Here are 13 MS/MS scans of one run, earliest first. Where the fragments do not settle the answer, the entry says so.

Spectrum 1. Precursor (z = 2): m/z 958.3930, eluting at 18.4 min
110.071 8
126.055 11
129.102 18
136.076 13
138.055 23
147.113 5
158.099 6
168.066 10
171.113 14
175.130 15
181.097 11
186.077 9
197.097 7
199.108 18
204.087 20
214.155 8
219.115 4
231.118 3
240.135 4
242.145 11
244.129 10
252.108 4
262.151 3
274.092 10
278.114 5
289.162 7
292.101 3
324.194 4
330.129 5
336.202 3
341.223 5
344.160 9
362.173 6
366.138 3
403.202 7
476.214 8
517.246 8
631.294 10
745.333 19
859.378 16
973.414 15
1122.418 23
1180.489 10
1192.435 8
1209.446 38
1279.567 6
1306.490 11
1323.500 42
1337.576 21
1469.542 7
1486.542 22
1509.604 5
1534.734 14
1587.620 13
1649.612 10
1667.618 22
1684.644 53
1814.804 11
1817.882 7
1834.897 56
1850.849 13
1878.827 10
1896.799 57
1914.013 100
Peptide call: MVPTYNSC[+45.9877]NNNNNNNR with an M+1 precursor
Confidence: 99%
Share of listed intensity explained: 38%
Bonds covered: 13 of 15
Marked peaks:
m/z 1684.64: y14
m/z 1323.50: y11
m/z 1209.45: y10
m/z 1122.42: y9
m/z 1486.54: y12
m/z 1667.62: y14-NH3
m/z 745.33: y6
m/z 859.38: y7
m/z 973.41: y8
m/z 136.08: imm(Y)
m/z 1587.62: y13
m/z 1306.49: y11-NH3
m/z 631.29: y5
m/z 344.16: internal-PTY-H2O
m/z 517.25: y4
m/z 476.21: internal-PTYN
m/z 1192.44: y10-NH3
m/z 289.16: y2
m/z 1469.54: y12-NH3
m/z 403.20: y3
m/z 362.17: internal-PTY
m/z 231.12: b2

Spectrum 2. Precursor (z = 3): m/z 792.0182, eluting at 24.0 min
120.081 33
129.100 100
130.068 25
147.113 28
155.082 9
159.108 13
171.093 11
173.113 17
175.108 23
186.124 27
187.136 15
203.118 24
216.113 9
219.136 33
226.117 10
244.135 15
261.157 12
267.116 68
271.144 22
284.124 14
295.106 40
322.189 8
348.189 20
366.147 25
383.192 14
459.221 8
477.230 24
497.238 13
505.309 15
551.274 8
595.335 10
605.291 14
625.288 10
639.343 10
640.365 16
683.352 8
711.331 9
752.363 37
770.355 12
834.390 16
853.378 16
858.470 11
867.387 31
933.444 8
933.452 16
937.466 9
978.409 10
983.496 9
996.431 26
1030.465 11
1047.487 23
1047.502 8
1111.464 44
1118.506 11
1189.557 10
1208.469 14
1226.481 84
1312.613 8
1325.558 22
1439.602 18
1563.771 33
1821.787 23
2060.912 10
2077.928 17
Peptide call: M[+15.9949]FAGKPGEVNVDDEDFQESNK with an M+2 precursor
Confidence: 99%
Share of listed intensity explained: 60%
Bonds covered: 16 of 20
Marked peaks:
m/z 1226.48: y10
m/z 267.12: a2
m/z 1111.46: y9
m/z 295.11: b2
m/z 752.36: y6
m/z 120.08: imm(F)
m/z 867.39: y7
m/z 147.11: y1
m/z 186.12: internal-GK
m/z 996.43: y8
m/z 366.15: b3
m/z 477.23: y4
m/z 1047.49: b10
m/z 1821.79: y16
m/z 1325.56: y11
m/z 348.19: y3
m/z 1439.60: y12
m/z 2077.93: y19
m/z 834.39: b8
m/z 933.45: b9
m/z 1208.47: y10-H2O
m/z 284.12: internal-PGE
m/z 605.29: y5
m/z 383.19: internal-PGEV
m/z 497.24: internal-PGEVN
m/z 261.16: y2
m/z 1030.47: b10-NH3
m/z 978.41: y8-H2O
m/z 2060.91: y19-NH3
m/z 983.50: b10-CH4SO
m/z 155.08: internal-PG
m/z 459.22: y4-H2O
m/z 551.27: b5
m/z 1312.61: b13-CH4SO

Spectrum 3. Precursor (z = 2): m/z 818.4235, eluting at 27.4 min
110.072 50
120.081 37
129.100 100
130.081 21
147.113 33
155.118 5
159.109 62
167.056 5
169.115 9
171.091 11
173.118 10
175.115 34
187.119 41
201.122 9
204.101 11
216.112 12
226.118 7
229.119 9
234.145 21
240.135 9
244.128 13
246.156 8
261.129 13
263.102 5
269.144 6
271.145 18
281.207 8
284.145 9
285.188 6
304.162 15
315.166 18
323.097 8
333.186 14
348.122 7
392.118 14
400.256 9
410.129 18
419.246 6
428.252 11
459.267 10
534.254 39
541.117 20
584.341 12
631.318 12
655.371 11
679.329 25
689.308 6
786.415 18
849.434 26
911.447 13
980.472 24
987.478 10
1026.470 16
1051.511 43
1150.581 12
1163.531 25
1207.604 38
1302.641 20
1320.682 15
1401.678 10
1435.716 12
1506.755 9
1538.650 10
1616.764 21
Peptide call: KADIGVAMGISGSDVSK with an M+1 precursor
Confidence: 99%
Share of listed intensity explained: 31%
Bonds covered: 12 of 16
Marked peaks:
m/z 1051.51: y11
m/z 1207.60: y13
m/z 147.11: y1
m/z 849.43: y9
m/z 679.33: y7
m/z 980.47: y10
m/z 234.15: y2
m/z 1302.64: b14
m/z 315.17: b3
m/z 786.42: b8
m/z 1320.68: y14
m/z 1150.58: y12
m/z 584.34: b6
m/z 1435.72: y15
m/z 428.25: b4
m/z 655.37: b7
m/z 400.26: a4
m/z 1506.76: y16

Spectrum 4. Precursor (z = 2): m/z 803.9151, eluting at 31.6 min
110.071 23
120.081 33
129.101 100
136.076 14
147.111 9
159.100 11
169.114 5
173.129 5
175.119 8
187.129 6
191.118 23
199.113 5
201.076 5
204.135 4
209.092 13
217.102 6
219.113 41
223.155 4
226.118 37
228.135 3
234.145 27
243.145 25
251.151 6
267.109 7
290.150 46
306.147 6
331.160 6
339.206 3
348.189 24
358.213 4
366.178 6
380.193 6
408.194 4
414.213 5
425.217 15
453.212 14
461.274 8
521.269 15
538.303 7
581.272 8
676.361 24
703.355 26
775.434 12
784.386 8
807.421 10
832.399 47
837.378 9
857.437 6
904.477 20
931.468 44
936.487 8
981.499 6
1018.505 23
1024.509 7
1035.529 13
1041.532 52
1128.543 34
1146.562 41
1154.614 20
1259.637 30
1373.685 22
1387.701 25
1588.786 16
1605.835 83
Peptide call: FAAYLHEVSQINKS
Confidence: 99%
Share of listed intensity explained: 64%
Bonds covered: 11 of 13
Marked peaks:
m/z 1041.53: y9
m/z 832.40: b7
m/z 290.15: b3
m/z 931.47: b8
m/z 1146.56: b10
m/z 219.11: b2
m/z 1128.54: b10-H2O
m/z 120.08: imm(F)
m/z 1259.64: b11
m/z 234.15: y2
m/z 703.36: b6
m/z 243.15: internal-NK
m/z 676.36: y6
m/z 348.19: y3
m/z 191.12: a2
m/z 1018.51: b9
m/z 110.07: imm(H)
m/z 1373.69: b12
m/z 1154.61: y10
m/z 904.48: y8
m/z 425.22: a4
m/z 521.27: y9++
m/z 136.08: imm(Y)
m/z 453.21: b4
m/z 775.43: y7
m/z 461.27: y4
m/z 1024.51: y9-NH3
m/z 267.11: internal-HE
m/z 331.16: y3-NH3
m/z 366.18: internal-HEV
m/z 380.19: internal-LHE
m/z 306.15: internal-AAY
m/z 251.15: internal-LH
m/z 414.21: internal-YLH
m/z 223.16: internal-LH-CO
m/z 228.14: internal-IN

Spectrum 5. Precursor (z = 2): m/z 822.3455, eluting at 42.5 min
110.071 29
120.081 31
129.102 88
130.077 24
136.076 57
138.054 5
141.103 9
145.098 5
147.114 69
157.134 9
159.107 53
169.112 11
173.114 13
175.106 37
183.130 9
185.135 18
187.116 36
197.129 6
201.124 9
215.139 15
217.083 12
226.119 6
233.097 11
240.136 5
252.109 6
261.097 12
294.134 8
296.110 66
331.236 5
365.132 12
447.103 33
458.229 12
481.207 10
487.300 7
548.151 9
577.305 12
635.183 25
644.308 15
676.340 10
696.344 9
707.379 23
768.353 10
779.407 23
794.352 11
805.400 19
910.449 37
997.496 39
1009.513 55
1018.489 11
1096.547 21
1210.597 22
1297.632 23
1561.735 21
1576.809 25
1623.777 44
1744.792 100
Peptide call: ITDQIAHMVSTC[+47.9847]C[+45.9877]K
Confidence: 90%
Share of listed intensity explained: 37%
Bonds covered: 9 of 13
Marked peaks:
m/z 129.10: y1-H2O
m/z 147.11: y1
m/z 296.11: y2
m/z 1009.51: b9
m/z 910.45: b8
m/z 447.10: y3
m/z 110.07: imm(H)
m/z 635.18: y5
m/z 779.41: b7
m/z 1096.55: b10
m/z 215.14: b2
m/z 458.23: b4
m/z 548.15: y4
m/z 197.13: b2-H2O

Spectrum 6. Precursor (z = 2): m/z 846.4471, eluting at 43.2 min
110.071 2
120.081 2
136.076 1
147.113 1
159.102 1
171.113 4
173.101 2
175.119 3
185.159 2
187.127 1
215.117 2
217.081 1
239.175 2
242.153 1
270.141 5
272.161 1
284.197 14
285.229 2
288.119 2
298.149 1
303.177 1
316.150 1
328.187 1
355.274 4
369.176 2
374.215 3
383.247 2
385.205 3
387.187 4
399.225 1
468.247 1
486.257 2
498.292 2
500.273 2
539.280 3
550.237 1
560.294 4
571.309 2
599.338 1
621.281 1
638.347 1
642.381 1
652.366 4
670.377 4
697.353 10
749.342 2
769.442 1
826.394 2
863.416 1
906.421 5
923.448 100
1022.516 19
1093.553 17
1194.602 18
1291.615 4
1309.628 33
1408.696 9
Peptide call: LGLVDTAVPEHWAQR
Confidence: 99%
Share of listed intensity explained: 85%
Bonds covered: 13 of 14
Marked peaks:
m/z 923.45: y7
m/z 1309.63: y11
m/z 1022.52: y8
m/z 1194.60: y10
m/z 1093.55: y9
m/z 284.20: b3
m/z 697.35: y5
m/z 1408.70: y12
m/z 906.42: y7-NH3
m/z 560.29: y4
m/z 670.38: b7
m/z 171.11: b2
m/z 387.19: internal-VDTA
m/z 652.37: b7-H2O
m/z 1291.62: y11-H2O
m/z 175.12: y1
m/z 374.22: y3
m/z 826.39: y6
m/z 110.07: imm(H)
m/z 498.29: b5
m/z 288.12: internal-DTA
m/z 599.34: b6
m/z 272.16: internal-TAV
m/z 316.15: internal-VDT
m/z 303.18: y2
m/z 621.28: internal-PEHWA
m/z 328.19: internal-LVD
m/z 642.38: a7
m/z 769.44: b8
m/z 217.08: internal-DT
m/z 550.24: internal-PEHW

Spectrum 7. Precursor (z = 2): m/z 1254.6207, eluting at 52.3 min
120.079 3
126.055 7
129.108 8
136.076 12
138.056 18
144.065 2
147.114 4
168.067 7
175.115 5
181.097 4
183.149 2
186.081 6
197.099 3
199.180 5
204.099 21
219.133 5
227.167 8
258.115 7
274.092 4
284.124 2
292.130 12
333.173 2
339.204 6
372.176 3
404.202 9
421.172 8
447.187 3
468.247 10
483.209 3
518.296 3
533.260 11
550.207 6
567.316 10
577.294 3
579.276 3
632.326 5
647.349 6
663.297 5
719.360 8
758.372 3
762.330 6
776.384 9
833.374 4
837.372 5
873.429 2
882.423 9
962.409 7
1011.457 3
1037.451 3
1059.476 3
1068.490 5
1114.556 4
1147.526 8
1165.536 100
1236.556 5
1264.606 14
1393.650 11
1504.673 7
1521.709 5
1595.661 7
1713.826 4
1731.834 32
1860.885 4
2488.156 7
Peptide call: LLYQEEPLQEVPGEYSVEAEGK with an M+1 precursor
Confidence: 99%
Share of listed intensity explained: 64%
Bonds covered: 17 of 21
Marked peaks:
m/z 1165.54: y11
m/z 1731.83: y16
m/z 1264.61: y12
m/z 292.13: internal-YQ
m/z 136.08: imm(Y)
m/z 1393.65: y13
m/z 533.26: y5
m/z 468.25: internal-EPLQ
m/z 567.32: internal-PLQEV
m/z 776.38: b6
m/z 882.42: y8
m/z 719.36: y7
m/z 421.17: internal-YQE
m/z 1147.53: y11-H2O
m/z 1504.67: y14-NH3
m/z 339.20: internal-PLQ
m/z 647.35: b5
m/z 1521.71: y14
m/z 199.18: a2
m/z 632.33: y6
m/z 1068.49: y10
m/z 147.11: y1
m/z 1713.83: y16-H2O
m/z 1114.56: b9
m/z 1860.89: y17
m/z 1011.46: y9
m/z 518.30: b4
m/z 1059.48: y19++
m/z 447.19: internal-PGEY
m/z 758.37: b6-H2O
m/z 873.43: b7
m/z 284.12: internal-PGE
m/z 333.17: y3

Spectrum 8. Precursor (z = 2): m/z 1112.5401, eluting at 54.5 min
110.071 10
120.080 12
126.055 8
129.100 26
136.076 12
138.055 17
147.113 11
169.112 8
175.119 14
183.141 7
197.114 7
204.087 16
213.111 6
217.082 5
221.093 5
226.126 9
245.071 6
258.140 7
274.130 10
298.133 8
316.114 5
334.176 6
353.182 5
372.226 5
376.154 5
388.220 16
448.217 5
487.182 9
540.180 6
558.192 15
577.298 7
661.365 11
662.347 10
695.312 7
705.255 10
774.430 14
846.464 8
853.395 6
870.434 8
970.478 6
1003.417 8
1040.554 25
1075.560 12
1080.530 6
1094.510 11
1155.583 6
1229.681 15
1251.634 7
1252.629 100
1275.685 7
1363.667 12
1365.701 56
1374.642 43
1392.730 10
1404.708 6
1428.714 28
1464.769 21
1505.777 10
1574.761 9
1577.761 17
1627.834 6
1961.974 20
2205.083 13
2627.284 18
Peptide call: GYLM[+15.9949]DYVLPDGHAITLGSER with an M+1 precursor
Confidence: 99%
Share of listed intensity explained: 35%
Bonds covered: 12 of 19
Marked peaks:
m/z 1252.63: y12
m/z 1365.70: y13
m/z 1040.55: y10
m/z 1464.77: y14
m/z 175.12: y1
m/z 136.08: imm(Y)
m/z 662.35: y6
m/z 110.07: imm(H)
m/z 846.46: y8
m/z 1155.58: y11
m/z 1627.83: y15
m/z 334.18: b3
m/z 221.09: b2
m/z 448.22: y4
m/z 376.15: internal-LM[+15.9949]D

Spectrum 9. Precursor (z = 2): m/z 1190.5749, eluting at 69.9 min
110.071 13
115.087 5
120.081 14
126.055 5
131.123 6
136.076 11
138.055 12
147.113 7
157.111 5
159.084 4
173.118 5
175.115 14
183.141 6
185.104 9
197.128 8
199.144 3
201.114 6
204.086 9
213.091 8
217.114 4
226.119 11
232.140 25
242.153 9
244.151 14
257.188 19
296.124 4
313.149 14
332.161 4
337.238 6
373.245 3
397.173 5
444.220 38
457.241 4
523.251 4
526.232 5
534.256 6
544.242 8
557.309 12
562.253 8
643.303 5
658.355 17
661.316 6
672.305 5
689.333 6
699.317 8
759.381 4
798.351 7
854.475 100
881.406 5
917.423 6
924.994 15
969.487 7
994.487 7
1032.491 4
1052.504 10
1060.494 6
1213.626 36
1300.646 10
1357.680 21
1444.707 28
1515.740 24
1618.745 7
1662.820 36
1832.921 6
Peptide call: MTEGQGIFASGSPFDPVTLPDGR with an M+1 precursor
Confidence: 99%
Share of listed intensity explained: 54%
Bonds covered: 13 of 22
Marked peaks:
m/z 854.48: y8
m/z 444.22: y4
m/z 1662.82: y16
m/z 1213.63: y11
m/z 1444.71: y14
m/z 232.14: y2
m/z 1515.74: y15
m/z 1357.68: y13
m/z 658.36: y6
m/z 120.08: imm(F)
m/z 557.31: y5
m/z 1300.65: y12
m/z 699.32: b7-H2O
m/z 197.13: internal-PV
m/z 969.49: y9
m/z 917.42: b9-H2O
m/z 1832.92: y18
m/z 332.16: internal-SPF

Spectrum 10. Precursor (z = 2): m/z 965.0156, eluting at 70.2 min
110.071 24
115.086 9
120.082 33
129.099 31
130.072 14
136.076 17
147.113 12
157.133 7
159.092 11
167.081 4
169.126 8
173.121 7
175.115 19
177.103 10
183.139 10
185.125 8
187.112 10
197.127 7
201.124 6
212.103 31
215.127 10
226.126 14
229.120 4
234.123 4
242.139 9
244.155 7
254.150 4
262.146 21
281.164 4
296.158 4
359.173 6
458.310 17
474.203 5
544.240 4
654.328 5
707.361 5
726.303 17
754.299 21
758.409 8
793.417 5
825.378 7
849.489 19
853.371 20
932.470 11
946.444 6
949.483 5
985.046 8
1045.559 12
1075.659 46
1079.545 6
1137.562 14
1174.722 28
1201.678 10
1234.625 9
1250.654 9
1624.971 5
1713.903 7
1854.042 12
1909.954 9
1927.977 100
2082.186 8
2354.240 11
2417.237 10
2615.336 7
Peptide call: VDTEDGHVIIYIDGLIR with an M+1 precursor
Confidence: 90%
Share of listed intensity explained: 28%
Bonds covered: 5 of 16
Marked peaks:
m/z 1075.66: y9
m/z 1174.72: y10
m/z 110.07: imm(H)
m/z 754.30: b7
m/z 853.37: b8
m/z 849.49: y7
m/z 136.08: imm(Y)
m/z 726.30: a7
m/z 458.31: y4
m/z 1713.90: y15
m/z 825.38: a8
m/z 1079.55: b10

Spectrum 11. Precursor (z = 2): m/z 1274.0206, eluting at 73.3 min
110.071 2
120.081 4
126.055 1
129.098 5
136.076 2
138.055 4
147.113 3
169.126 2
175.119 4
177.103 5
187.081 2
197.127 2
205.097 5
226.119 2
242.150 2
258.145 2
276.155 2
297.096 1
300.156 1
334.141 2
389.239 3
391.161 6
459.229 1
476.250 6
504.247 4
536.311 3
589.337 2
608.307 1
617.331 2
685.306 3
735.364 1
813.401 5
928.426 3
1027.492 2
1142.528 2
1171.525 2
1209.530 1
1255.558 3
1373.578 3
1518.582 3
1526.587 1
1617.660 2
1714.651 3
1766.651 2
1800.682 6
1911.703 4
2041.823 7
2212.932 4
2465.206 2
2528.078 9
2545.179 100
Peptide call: FEGILQSC[+45.9877]C[+45.9877]HDAHIDTC[+45.9877]FLEK
Confidence: 90%
Share of listed intensity explained: 10%
Bonds covered: 6 of 20
Marked peaks:
m/z 120.08: imm(F)
m/z 685.31: y5
m/z 536.31: y4
m/z 147.11: y1
m/z 389.24: y3
m/z 334.14: b3
m/z 276.16: y2
m/z 258.15: y2-H2O
m/z 110.07: imm(H)

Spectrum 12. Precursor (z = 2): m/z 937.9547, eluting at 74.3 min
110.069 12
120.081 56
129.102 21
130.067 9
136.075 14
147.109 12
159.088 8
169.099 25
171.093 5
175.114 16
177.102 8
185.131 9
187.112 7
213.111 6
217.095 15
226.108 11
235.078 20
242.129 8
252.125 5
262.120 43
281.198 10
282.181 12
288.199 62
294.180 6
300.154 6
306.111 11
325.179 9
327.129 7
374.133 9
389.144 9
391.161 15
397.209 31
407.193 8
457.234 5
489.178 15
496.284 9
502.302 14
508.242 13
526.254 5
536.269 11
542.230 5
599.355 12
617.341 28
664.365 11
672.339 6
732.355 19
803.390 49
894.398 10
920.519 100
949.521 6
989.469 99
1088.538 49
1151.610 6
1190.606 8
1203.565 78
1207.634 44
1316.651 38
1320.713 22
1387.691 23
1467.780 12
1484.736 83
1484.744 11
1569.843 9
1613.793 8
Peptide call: FNEPALDVWADDVDLR
Confidence: 99%
Share of listed intensity explained: 56%
Bonds covered: 11 of 15
Marked peaks:
m/z 989.47: y8
m/z 1484.74: y13
m/z 1203.57: y10
m/z 288.20: y2
m/z 120.08: imm(F)
m/z 803.39: y7
m/z 1088.54: y9
m/z 262.12: b2
m/z 1316.65: y11
m/z 397.21: internal-PALD
m/z 169.10: internal-PA
m/z 1387.69: y12
m/z 732.36: y6
m/z 391.16: b3
m/z 502.30: y4
m/z 282.18: internal-PAL
m/z 374.13: b3-NH3
m/z 185.13: internal-AL
m/z 1613.79: y14
m/z 672.34: b6
m/z 300.15: internal-ALD
m/z 542.23: b5-NH3

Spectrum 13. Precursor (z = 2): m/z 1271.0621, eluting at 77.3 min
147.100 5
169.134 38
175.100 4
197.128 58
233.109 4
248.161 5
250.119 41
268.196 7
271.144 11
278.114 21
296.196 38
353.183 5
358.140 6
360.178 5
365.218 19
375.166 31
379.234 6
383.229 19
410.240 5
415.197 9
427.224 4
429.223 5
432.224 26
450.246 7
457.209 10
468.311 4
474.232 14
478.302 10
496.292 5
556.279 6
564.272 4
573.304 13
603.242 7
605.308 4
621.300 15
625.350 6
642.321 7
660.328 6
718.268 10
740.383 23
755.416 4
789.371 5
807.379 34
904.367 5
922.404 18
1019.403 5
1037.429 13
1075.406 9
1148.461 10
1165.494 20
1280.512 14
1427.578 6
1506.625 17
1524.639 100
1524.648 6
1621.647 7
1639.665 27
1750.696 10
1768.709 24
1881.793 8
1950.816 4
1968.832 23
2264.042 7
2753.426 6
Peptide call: NYPVVSIEDPFDQDDWGNW[+15.9949]TK
Confidence: 75%
Marked peaks:
m/z 1524.64: y12
m/z 197.13: internal-PV
m/z 250.12: a2
m/z 296.20: internal-PVV
m/z 169.13: internal-PV-CO
m/z 807.38: y6
m/z 375.17: b3
m/z 1639.67: y13
m/z 432.22: y3-H2O
m/z 1768.71: y14
m/z 1968.83: y16
m/z 278.11: b2
m/z 1165.49: y9
m/z 383.23: internal-PVVS
m/z 922.40: y7
m/z 1506.63: y12-H2O
m/z 621.30: y5
m/z 474.23: b4
m/z 1280.51: y10
m/z 573.30: b5
m/z 1037.43: y8
m/z 718.27: internal-PFDQDD
m/z 1148.46: y9-NH3
m/z 1750.70: y14-H2O
m/z 457.21: b4-NH3
m/z 1881.79: y15
m/z 642.32: b6-H2O
m/z 603.24: internal-PFDQD
m/z 2264.04: y19
m/z 1621.65: y13-H2O
m/z 358.14: b3-NH3
m/z 1427.58: y11
m/z 660.33: b6
m/z 556.28: b5-NH3
m/z 789.37: y6-H2O
m/z 248.16: y2
m/z 1950.82: y16-H2O
m/z 564.27: y4
m/z 755.42: b7-H2O

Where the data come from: The sample was obtained from Acipenser baerii. Seminal plasma by double centrifugation, 3 kDa concentration; TCEP reduction, MMTS alkylation, trypsin digestion, HLB desalting; Evosep One with C18 column, Orbitrap Exploris 480 DDA HCD, four MS1 ranges (350-600, 600-800, 800-1400, 350-1400 m/z). The protease here was trypsin. Mass spectrometer used: Orbitrap Exploris 480.